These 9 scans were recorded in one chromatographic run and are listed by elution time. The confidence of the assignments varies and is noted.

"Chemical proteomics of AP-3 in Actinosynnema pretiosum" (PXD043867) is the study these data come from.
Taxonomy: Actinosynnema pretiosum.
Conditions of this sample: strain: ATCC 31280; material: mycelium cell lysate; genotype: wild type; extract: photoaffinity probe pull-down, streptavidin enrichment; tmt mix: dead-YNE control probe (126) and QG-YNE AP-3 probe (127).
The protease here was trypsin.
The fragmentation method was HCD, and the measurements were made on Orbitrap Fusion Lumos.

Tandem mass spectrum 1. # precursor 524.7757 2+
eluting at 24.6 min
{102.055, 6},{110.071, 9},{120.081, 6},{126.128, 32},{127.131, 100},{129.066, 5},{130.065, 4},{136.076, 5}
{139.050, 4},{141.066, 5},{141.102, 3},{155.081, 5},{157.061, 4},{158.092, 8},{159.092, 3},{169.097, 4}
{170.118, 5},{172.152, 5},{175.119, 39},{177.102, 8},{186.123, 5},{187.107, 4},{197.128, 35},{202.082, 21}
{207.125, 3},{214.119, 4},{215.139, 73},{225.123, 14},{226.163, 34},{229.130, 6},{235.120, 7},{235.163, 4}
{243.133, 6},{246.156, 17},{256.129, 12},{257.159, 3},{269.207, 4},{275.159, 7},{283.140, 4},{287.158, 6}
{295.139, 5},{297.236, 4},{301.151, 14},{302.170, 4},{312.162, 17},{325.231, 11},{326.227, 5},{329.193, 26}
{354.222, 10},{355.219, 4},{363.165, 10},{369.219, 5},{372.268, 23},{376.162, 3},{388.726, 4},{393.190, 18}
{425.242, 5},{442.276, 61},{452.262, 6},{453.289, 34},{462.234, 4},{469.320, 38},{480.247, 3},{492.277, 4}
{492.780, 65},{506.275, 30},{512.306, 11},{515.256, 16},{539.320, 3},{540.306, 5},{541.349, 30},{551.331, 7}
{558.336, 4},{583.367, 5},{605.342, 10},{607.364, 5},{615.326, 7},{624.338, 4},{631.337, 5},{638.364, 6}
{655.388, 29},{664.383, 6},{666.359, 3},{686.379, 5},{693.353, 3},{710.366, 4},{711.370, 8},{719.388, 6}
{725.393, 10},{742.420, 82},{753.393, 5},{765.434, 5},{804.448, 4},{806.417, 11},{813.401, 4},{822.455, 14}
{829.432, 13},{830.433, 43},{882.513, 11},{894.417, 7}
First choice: ELSNVIM(ox)AR
Match confidence: 95%
Other possibilities: n/a
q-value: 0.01 | Protein match: FdhF/YdeP family oxidoreductase (KCV87_14745, A0AA45LC62) | Taxon: Actinosynnema pretiosum | Order taken from the database: E1-L2
Ions assigned: {"y7-CH4SO+": 742.42, "a2+": 215.14, "prec-CH4SO++": 492.78, "y4-CH4SO+": 442.28, "y1+": 175.12, "y5-CH4SO+": 541.35, "y4+": 506.28, "y6-CH4SO+": 655.39, "y3-CH4SO+": 329.19, "y3+": 393.19, "y2+": 246.16, "b2-H2O+": 225.12, "y7+": 806.42, "y5+": 605.34, "y1-NH3+": 158.09, "a1+": 102.06, "b2+": 243.13, "y6+": 719.39, "y2-NH3+": 229.13, "a3+": 302.17, "y3-NH3+": 376.16}

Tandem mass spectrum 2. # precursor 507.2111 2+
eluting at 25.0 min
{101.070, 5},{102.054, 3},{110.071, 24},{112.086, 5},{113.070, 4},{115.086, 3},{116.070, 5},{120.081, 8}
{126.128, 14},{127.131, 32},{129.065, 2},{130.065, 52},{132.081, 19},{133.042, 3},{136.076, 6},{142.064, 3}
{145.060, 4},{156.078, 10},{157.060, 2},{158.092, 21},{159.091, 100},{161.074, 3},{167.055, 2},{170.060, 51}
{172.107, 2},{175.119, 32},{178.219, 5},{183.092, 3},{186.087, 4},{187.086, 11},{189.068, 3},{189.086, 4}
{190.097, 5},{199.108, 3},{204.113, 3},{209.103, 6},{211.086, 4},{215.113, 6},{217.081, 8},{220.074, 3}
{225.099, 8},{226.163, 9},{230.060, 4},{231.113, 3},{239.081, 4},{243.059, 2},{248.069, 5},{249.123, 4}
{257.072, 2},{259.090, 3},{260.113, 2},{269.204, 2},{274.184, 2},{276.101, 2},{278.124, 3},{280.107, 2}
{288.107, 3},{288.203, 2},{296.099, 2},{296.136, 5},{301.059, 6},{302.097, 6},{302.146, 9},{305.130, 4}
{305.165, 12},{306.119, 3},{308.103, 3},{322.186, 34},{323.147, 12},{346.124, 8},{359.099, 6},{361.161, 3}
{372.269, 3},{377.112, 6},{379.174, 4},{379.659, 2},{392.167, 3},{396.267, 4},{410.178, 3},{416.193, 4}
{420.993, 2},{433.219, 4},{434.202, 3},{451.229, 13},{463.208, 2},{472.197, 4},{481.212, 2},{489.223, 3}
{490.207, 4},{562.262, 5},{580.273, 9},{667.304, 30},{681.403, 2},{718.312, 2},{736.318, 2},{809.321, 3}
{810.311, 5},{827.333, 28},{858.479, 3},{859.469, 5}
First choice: WC(cam)SEEFR
Match confidence: 98%
Other possibilities: n/a
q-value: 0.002 | Protein match: Uncharacterized protein (KCV87_11970, A0AA45LB94) | Taxon: Actinosynnema pretiosum | Order taken from the database: none
Ions assigned: {"imm. W": 159.09, "y2+": 322.19, "y1+": 175.12, "y5+": 667.30, "y6+": 827.33, "y1-NH3+": 158.09, "y3+": 451.23, "y4+": 580.27, "imm. F": 120.08, "internal SEE": 346.12, "internal C(cam)SE": 377.11, "internal C(cam)SE-H2O": 359.10, "y4-H2O+": 562.26, "y6-NH3+": 810.31, "imm. R-NH3": 112.09, "y3-H2O+": 433.22, "imm. E": 102.05, "y3-NH3+": 434.20, "imm. C(cam)": 133.04, "y6-H2O+": 809.32}

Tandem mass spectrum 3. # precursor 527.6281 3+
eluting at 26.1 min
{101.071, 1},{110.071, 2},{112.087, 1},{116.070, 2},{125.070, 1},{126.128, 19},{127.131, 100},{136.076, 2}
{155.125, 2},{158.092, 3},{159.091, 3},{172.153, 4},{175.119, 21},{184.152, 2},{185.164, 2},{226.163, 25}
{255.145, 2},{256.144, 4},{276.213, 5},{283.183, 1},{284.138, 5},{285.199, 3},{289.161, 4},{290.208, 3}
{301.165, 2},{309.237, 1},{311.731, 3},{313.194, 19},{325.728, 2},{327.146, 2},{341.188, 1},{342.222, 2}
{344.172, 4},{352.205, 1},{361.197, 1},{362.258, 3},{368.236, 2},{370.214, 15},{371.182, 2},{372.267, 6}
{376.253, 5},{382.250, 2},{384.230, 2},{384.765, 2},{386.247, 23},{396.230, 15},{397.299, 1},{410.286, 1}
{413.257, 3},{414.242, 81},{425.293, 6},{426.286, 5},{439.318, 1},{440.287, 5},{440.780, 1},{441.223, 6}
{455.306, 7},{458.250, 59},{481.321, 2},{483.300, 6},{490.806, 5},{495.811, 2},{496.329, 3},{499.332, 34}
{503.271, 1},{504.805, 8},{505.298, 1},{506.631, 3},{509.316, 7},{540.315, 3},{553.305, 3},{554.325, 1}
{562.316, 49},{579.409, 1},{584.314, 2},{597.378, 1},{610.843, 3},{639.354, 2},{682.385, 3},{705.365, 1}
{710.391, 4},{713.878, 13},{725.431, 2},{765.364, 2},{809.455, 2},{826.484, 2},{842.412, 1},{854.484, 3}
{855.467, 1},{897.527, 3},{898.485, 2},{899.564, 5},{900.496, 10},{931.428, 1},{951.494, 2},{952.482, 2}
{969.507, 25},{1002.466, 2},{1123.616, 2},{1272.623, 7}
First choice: unknown

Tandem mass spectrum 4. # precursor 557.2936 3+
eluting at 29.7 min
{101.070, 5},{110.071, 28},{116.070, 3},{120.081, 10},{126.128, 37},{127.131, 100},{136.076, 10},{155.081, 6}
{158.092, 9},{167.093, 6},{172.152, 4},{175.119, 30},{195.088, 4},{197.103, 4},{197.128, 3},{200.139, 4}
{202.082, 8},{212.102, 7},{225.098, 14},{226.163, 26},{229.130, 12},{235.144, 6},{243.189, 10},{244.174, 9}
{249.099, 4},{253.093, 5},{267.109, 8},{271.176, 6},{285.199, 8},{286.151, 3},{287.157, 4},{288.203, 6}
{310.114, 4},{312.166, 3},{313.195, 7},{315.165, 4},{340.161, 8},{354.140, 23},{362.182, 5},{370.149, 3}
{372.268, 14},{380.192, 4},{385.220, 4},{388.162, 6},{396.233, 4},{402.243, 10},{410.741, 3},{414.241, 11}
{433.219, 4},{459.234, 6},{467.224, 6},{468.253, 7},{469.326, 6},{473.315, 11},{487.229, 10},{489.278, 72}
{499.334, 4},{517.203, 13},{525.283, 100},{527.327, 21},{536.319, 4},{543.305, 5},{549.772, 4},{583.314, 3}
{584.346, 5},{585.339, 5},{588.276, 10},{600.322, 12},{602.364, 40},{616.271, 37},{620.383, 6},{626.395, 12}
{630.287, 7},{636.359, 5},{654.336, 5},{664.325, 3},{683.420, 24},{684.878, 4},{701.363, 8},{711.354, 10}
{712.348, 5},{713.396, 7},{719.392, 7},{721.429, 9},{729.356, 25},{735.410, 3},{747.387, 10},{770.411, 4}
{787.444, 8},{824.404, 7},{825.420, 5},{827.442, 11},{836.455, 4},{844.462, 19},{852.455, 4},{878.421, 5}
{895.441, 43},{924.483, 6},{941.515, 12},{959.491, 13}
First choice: VYSHEIPGGQLSNLR
Match confidence: 99%
Other possibilities: n/a
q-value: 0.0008 | Protein match: Pyruvate carboxylase (KCV87_26065, A0AA45R2K7) | Taxon: Actinosynnema pretiosum | Order taken from the database: V1-H4, G9-Q10
Ions assigned: {"y4+": 489.28, "y5+": 602.36, "b5+": 616.27, "y1+": 175.12, "imm. H": 110.07, "b6+": 729.36, "internal SHE": 354.14, "y8+": 844.46, "internal YSHE": 517.20, "y9+": 941.52, "y8-NH3+": 827.44, "a5+": 588.28, "imm. Y": 136.08, "b4+": 487.23, "y3+": 402.24, "y1-NH3+": 158.09, "y7+": 787.44, "a6+": 701.36, "internal PGGQ": 340.16, "y6-NH3+": 713.40, "internal PGG": 212.10, "y2+": 288.20, "internal SHEI": 467.22, "a4+": 459.23, "internal YSH": 388.16, "y2-NH3+": 271.18, "a2+": 235.14, "y9-NH3+": 924.48, "internal HEI-H2O": 362.18, "imm. Q": 101.07, "y5-NH3+": 585.34, "y5-H2O+": 584.35, "y7-NH3+": 770.41, "internal HEI": 380.19, "y3-NH3+": 385.22, "internal LSN": 315.17, "y11-H2O++": 583.31, "internal YSH-H2O": 370.15}

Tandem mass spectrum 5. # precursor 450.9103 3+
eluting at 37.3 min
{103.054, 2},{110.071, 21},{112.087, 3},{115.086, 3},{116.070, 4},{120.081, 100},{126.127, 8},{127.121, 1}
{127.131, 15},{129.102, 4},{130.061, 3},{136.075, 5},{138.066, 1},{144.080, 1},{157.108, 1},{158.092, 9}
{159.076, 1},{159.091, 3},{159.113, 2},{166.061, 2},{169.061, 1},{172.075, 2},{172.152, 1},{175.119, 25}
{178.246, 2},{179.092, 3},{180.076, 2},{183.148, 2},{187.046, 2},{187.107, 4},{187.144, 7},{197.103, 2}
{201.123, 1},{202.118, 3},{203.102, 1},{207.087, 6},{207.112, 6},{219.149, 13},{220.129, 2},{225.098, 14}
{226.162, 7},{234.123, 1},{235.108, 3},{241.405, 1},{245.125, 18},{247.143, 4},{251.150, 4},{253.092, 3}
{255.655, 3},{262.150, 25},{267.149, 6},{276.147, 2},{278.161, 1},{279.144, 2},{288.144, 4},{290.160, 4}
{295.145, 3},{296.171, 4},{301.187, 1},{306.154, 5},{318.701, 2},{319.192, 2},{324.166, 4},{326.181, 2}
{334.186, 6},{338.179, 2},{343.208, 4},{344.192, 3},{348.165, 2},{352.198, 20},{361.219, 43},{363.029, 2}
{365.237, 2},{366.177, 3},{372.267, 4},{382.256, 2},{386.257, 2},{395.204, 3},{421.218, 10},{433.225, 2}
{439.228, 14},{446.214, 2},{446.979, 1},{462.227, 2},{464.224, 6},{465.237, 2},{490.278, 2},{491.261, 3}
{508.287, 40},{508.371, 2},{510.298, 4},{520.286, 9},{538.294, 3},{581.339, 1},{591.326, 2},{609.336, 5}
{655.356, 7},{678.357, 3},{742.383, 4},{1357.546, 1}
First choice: TIHSVASFFVSR
Match confidence: 99%
Other possibilities: n/a
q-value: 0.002 | Protein match: Transaldolase (tal, A0AA45L4Q3) | Taxon: Actinosynnema pretiosum | Order taken from the database: T1-H3
Ions assigned: {"imm. F": 120.08, "y3+": 361.22, "y4+": 508.29, "y1+": 175.12, "y2+": 262.15, "imm. H": 110.07, "b3+": 352.20, "y2-NH3+": 245.13, "internal HS": 225.10, "b4+": 439.23, "internal FV-CO": 219.15, "b4-H2O+": 421.22, "y1-NH3+": 158.09, "b5-H2O+": 520.29, "y5+": 655.36, "a2+": 187.14, "internal SF-CO": 207.11, "internal HS-H2O": 207.09, "b3-H2O+": 334.19, "internal FF-CO": 267.15, "b6+": 609.34, "internal HSV-H2O": 306.15, "internal HSV": 324.17, "a5+": 510.30, "internal IH": 251.15, "internal SV": 187.11, "y3-H2O+": 343.21, "internal FV": 247.14, "y6+": 742.38, "b7-H2O+": 678.36, "b5+": 538.29, "internal HSVA": 395.20, "internal FF": 295.15, "y4-NH3+": 491.26, "imm. R-NH3": 112.09, "internal SF": 235.11, "y3-NH3+": 344.19, "b6-H2O+": 591.33, "internal SV-CO": 159.11, "internal HS-CO": 197.10, "internal IHS": 338.18, "y4-H2O+": 490.28, "a6+": 581.34, "y1-H2O+": 157.11, "internal AS": 159.08}

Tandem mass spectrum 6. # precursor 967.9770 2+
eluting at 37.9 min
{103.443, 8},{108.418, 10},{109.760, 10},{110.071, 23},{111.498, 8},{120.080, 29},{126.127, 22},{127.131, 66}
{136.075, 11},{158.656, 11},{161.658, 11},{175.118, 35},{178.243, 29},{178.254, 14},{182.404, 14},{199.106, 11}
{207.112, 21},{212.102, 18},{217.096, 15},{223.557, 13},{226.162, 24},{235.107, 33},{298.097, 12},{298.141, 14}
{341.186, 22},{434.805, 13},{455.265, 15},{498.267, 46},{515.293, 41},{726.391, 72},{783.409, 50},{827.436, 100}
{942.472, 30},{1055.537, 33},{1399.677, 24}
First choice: FSISTGGTELDTPNPGSVR
Match confidence: 90%
Other possibilities: n/a
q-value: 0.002 | Protein match: prolyl oligopeptidase (KCV87_14880, A0AA45R6Z7) | Taxon: Actinosynnema pretiosum | Order taken from the database: F1-S2, I3-T5, G6-E9, P13-N14, P15-V18
Ions assigned: {"y8+": 827.44, "y7+": 726.39, "y5-NH3+": 498.27, "y5+": 515.29, "y1+": 175.12, "b2+": 235.11, "y10+": 1055.54, "y9+": 942.47, "imm. F": 120.08, "y14+": 1399.68, "a2+": 207.11, "internal PN": 212.10, "b2-H2O+": 217.10, "internal TP": 199.11}

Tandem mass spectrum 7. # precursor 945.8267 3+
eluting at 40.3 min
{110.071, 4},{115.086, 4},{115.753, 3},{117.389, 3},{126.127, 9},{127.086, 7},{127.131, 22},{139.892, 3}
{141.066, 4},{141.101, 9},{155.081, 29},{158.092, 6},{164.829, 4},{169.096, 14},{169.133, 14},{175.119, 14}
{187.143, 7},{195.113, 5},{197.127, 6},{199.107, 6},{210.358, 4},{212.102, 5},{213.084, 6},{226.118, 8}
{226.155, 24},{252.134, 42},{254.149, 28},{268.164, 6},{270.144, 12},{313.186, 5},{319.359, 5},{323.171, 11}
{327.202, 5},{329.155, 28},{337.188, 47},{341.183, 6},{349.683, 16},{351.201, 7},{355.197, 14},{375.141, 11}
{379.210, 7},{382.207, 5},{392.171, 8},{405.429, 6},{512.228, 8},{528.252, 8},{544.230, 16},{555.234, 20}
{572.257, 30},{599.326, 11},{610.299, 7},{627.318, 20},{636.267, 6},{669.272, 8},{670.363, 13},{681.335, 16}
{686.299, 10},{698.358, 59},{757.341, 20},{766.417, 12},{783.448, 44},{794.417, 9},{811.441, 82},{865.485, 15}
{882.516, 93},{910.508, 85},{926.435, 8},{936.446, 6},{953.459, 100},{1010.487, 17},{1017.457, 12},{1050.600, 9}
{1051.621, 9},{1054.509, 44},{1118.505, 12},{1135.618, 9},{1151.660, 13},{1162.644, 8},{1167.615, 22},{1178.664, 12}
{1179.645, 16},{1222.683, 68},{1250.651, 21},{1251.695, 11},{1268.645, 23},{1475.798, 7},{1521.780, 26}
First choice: RGDGAAVALVPATAPGVTITPVANPM(ox)GC(cam)R
Match confidence: 90%
Other possibilities: n/a
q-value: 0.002 | Order taken from the database: R1-D3, G4-A6, P11-T13, A14-I19, P21-M26, G27-C28
Ions assigned: {"y9-CH4SO+": 953.46, "a10+": 882.52, "b10+": 910.51, "b9+": 811.44, "b8+": 698.36, "a9+": 783.45, "y10-CH4SO+": 1054.51, "internal PAT-H2O": 252.13, "y5-CH4SO+": 572.26, "internal PGV": 254.15, "b3+": 329.16, "y15-CH4SO+": 1521.78, "y12-CH4SO+": 1268.65, "y7-CH4SO+": 757.34, "b7+": 627.32, "b8-NH3+": 681.34, "b13+": 1179.65, "b8++": 349.68, "y1+": 175.12, "internal PGVT": 355.20, "a8+": 670.36, "internal PAT": 270.14, "y10+": 1118.51, "y9+": 1017.46, "a7+": 599.33, "y3-NH3+": 375.14, "y6-CH4SO+": 686.30, "b9-NH3+": 794.42, "y3+": 392.17, "internal APG": 226.12, "b6+": 528.25, "b7-NH3+": 610.30, "internal VPA": 268.16, "internal PATA": 341.18, "y1-NH3+": 158.09, "internal PVAN": 382.21, "internal AAVA": 313.19}

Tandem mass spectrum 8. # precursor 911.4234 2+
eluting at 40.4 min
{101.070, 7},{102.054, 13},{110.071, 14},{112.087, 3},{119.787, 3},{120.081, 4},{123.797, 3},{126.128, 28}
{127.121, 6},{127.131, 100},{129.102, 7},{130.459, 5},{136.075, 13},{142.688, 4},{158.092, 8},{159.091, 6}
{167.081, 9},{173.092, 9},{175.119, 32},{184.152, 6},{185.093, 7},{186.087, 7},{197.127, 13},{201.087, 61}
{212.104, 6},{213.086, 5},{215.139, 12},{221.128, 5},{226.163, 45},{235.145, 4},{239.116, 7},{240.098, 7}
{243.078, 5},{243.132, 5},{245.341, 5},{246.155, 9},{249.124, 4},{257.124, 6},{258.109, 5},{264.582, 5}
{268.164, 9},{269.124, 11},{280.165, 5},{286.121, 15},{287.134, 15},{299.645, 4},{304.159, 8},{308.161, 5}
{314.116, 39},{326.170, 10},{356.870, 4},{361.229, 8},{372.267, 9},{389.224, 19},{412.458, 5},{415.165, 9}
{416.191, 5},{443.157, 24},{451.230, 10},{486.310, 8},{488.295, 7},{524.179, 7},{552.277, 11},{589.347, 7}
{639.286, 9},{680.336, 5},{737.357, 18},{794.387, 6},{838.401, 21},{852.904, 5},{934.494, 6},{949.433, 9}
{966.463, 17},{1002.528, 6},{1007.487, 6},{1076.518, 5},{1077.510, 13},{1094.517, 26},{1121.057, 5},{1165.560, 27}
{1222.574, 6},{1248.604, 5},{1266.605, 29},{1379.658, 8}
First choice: (pyro)-QMAEITAQQTGQTFER
Match confidence: 99%
Other possibilities: n/a
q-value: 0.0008 | Protein match: ATP-dependent Clp protease proteolytic subunit (clpP, A0AA45R7P1) | Taxon: Actinosynnema pretiosum | Order taken from the database: Q1-M2
Ions assigned: {"b3+": 314.12, "y1+": 175.12, "y11+": 1266.61, "y10+": 1165.56, "y9+": 1094.52, "b4+": 443.16, "y7+": 838.40, "y6+": 737.36, "y8+": 966.46, "a3+": 286.12, "y2-NH3+": 287.13, "imm. E": 102.05, "y4+": 552.28, "y3+": 451.23, "b6-H2O+": 639.29, "a4+": 415.17, "y8-NH3+": 949.43, "y2+": 304.16, "y1-NH3+": 158.09, "imm. Q": 101.07, "b2+": 243.08, "y9-H2O+": 1076.52, "y5+": 680.34, "y11-H2O+": 1248.60, "imm. F": 120.08, "imm. R-NH3": 112.09}

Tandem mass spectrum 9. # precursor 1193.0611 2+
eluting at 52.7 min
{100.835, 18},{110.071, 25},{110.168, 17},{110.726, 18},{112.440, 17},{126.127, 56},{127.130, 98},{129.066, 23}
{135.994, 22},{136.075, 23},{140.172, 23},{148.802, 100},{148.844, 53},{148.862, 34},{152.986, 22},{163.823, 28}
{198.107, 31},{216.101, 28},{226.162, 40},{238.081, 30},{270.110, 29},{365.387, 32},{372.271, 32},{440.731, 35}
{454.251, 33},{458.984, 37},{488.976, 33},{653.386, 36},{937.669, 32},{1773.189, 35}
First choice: no confident match